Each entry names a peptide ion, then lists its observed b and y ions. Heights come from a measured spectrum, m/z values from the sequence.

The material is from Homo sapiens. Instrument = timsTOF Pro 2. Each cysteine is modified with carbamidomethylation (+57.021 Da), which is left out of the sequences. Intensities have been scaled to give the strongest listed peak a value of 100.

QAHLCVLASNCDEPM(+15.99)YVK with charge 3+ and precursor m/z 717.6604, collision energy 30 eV
447.237,63 <b8++>
529.220,72 <y8++>
547.774,70 <b10++>
586.242,72 <y9++>
627.790,100 <b11++>
629.758,6 <y10++>
653.333,61 <y5>
709.345,42 <b6>
782.375,64 <y6>
822.429,38 <b7>
893.466,41 <b8>
897.402,91 <y7>
1094.541,21 <b10>
1171.476,26 <y9>
1258.508,71 <y10>

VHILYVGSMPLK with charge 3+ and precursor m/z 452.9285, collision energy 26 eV
237.135,68 <b2>
350.219,100 <b3>
357.250,49 <y3>
463.303,23 <b4>
488.290,48 <y4>
575.322,28 <y5>
626.366,41 <b5>
632.344,31 <y6>
731.412,24 <y7>

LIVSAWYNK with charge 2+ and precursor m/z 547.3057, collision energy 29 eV
424.219,72 <y3>
610.298,87 <y4>
681.336,100 <y5>
768.367,66 <y6>
867.436,99 <y7>
980.520,27 <y8>

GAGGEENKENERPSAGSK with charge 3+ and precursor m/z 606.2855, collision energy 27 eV
291.166,100 <y3>
723.353,98 <y13++>
743.332,49 <b8>
816.385,47 <y15++>
835.872,90 <b17++>
872.374,95 <b9>
1074.517,46 <y10>
1115.460,58 <b11>
1316.655,21 <y12>